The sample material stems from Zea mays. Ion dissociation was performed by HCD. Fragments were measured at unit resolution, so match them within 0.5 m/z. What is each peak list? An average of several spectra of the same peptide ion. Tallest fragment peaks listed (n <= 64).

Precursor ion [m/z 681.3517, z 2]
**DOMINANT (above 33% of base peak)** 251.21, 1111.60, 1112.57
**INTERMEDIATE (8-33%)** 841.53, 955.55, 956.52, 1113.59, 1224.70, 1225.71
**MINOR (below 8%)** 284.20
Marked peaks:
* 955.55 = y9
* 1111.60 = y11 +GV
* 1224.70 = y12 +L
* 251.21 = b2 +HL
* 1112.57 = y11 13C
* 1225.71 = y12 13C
Candidate: HLGVDAAGFTAFR, high, 90%
Calculated mass: 1360.6888 Da; Intensity explained: 83%; Bonds covered: 3 of 12; Order taken from the database: G3-V4, D5-R13